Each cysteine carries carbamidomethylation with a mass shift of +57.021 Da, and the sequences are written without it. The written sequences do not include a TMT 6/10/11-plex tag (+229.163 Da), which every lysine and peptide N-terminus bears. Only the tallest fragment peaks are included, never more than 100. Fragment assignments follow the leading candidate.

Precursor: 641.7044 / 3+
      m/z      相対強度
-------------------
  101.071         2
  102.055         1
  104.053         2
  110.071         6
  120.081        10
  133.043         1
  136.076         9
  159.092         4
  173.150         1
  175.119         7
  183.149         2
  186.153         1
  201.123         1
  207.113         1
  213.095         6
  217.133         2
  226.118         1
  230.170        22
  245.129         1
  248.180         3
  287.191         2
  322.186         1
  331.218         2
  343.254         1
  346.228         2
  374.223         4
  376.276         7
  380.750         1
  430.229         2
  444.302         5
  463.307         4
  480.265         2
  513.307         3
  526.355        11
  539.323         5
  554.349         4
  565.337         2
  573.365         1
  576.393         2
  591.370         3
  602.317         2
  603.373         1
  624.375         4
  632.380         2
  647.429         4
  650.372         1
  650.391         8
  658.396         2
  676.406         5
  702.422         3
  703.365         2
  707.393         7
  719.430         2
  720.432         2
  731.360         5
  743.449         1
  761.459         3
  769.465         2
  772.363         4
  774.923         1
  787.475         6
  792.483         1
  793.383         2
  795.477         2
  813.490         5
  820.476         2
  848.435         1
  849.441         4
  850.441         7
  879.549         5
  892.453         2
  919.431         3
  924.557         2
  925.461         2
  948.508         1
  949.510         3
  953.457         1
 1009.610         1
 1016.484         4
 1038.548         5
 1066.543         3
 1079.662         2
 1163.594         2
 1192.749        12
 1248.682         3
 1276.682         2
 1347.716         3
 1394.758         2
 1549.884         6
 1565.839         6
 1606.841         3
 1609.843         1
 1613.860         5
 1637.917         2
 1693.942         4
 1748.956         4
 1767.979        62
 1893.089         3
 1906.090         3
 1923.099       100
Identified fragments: nothing assigned
Best candidate: unassigned
Precursor neutral mass: 1922.091 Da

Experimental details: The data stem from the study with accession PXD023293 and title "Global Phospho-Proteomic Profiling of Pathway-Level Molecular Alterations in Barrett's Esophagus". The sample was taken from Homo sapiens. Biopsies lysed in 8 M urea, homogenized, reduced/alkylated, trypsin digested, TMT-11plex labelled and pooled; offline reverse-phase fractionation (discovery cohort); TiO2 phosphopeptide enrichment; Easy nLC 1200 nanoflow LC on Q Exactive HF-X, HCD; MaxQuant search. Experimental condition: material: esophageal biopsy; multiplexed: Barrett's esophagus, paired adjacent normal and non-Barrett's control biopsies. Enzymatic digestion was performed using trypsin. Instrument used: Q Exactive HF-X. These are deconvoluted peaks, so an ion of higher charge, the precursor included, can appear at its 1+ m/z.